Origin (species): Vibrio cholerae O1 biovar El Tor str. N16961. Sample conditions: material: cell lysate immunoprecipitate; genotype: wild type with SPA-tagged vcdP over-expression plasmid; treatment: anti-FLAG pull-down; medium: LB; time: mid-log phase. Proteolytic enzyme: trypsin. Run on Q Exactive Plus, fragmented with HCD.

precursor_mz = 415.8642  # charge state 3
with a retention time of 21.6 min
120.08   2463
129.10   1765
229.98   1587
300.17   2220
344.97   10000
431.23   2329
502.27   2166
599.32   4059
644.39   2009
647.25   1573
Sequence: M(ox)NHFTPAQQR (confidence 90%)
Modifications: oxidation on M1; Chemical formula: C52H80N18O16S; Calculated monoisotopic mass: 1244.5720 Da; Mass error: -1.0 ppm; Explained intensity: 44%; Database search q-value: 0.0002; Organism: Vibrio cholerae; Precursor neutral mass: 1244.571 Da
Fragment assignments:
120.08   2463 imm F
129.10   1765 n/a
229.98   1587 n/a
300.17   2220 y5++
344.97   10000 n/a
431.23   2329 y3+
502.27   2166 y4+
599.32   4059 y5+
644.39   2009 n/a
647.25   1573 n/a